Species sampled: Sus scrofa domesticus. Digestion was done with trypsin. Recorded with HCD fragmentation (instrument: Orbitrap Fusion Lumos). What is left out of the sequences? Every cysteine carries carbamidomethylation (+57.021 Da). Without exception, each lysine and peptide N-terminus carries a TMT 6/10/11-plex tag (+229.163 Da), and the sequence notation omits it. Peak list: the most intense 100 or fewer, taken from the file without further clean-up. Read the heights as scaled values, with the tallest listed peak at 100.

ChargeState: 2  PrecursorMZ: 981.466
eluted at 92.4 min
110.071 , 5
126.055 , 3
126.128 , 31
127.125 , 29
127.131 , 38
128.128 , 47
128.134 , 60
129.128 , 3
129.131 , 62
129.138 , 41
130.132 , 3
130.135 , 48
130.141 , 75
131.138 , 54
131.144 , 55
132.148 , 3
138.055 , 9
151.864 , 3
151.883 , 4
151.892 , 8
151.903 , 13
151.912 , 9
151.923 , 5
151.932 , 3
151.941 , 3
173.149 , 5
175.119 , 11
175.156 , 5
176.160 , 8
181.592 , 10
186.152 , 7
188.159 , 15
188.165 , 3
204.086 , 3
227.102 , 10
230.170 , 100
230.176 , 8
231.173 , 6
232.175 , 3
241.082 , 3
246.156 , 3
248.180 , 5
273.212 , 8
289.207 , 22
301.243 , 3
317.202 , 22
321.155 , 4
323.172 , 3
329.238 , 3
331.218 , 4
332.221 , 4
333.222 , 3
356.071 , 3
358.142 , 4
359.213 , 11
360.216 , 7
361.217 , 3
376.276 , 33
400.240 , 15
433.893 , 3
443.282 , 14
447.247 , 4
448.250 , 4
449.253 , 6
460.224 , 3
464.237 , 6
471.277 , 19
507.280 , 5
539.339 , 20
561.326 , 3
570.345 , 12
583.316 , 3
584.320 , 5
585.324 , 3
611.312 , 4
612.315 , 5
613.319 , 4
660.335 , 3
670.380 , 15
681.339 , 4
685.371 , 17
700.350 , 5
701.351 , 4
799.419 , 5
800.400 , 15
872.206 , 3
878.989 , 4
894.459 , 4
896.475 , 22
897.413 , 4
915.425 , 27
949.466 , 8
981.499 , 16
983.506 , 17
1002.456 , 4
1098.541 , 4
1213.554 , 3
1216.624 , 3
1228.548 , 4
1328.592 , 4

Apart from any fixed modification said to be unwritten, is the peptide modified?
Yes. The peptide carries the following: oxidation on M2.

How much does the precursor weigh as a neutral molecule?
1960.917 Da, which is the difference m/z − 1.00728 multiplied by 2.

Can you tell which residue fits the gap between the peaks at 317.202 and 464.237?
A residue mass of 147.035, that of methionine (M) with oxidation, matches the observed gap of 147.035.

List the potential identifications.
SM[+15.9949]AVDDDSPEMYK (prob. 0.99)

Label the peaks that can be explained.
tag reporter (126.128), tag reporter (127.125), tag reporter (127.131), tag reporter (128.128), tag reporter (128.134), tag reporter (129.128), tag reporter (129.131), tag reporter (129.138), tag reporter (130.132), tag reporter (130.135), tag reporter (130.141), tag reporter (131.138), tag reporter (131.144), tag reporter iso1 (132.148), tag ion (230.170), tag ion iso1 (231.173), a(1) (289.207), b(1) (317.202), internal PEM (358.142), y(1) (376.276), b(2)-CH4SO (400.240), b(2) (464.237), b(3)-CH4SO (471.277), a(3) (507.280), y(2) (539.339), b(4)-CH4SO (570.345), y(3) (670.380), b(5)-CH4SO (685.371), y(4) (799.419), b(6)-CH4SO (800.400), y(5) (896.475), b(7)-CH4SO (915.425), precursor-CH4SO(2+) (949.466), y(6) (983.506), b(8)-CH4SO (1002.456), y(7) (1098.541), y(8) (1213.554), b(10)-CH4SO (1228.548), y(9) (1328.592)

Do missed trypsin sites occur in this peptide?
None present.

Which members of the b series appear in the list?
b1 and b2.

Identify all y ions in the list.
y1, y2, y3, y4, y5, y6, y7, y8 and y9.